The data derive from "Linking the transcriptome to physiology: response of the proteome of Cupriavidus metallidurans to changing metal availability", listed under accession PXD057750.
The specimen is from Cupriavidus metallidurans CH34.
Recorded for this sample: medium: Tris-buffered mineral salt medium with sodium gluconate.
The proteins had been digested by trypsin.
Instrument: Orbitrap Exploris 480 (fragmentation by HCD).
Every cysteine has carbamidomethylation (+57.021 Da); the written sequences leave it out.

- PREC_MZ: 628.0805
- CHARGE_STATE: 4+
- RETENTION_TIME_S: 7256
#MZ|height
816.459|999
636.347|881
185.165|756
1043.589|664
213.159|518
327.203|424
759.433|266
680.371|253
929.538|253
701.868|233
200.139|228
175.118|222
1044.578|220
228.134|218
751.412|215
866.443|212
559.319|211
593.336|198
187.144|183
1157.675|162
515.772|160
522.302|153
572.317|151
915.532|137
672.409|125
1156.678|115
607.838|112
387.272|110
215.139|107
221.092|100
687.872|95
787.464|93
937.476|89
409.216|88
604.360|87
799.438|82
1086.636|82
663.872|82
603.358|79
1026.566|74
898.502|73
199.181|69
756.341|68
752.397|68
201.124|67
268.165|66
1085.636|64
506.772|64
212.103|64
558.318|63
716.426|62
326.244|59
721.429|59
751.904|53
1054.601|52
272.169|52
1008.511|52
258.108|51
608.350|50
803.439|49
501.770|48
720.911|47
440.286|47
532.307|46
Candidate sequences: {"HGVTLIGHTNLAGMVAADASALYAR": "99%"}
Elemental formula: C109H177N33O33S | Calculated monoisotopic mass: 2508.2907 Da | Precursor mass error: +0.9 ppm | Share of listed intensity explained: 30% | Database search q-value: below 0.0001 | Organism: Cupriavidus metallidurans | Order not fixed by the main ion series: H1-N10, Y23-A24
Fragment annotation: 175.118 [y1], 409.216 [y3], 522.302 [y4], 593.336 [y5], 680.371 [y6], 751.412 [y7], 866.443 [y8], 937.476 [y9], 1008.511 [y10], 515.772 [b10++], 572.317 [b11++], 607.838 [b12++], 636.347 [b13++], 701.868 [b14++], 603.358 [b6-H2O], 898.502 [b9-H2O], 506.772 [b10-H2O++], 258.108 [int. AAD]
Looks chimeric with: VINLGSLGDIVR [z=2] - 213.159 [b2], 327.203 [b3], 387.272 [y3], 440.286 [b4], 559.319 [y5], 759.433 [y7], 816.459 [y8], 929.538 [y9], 1043.589 [y10]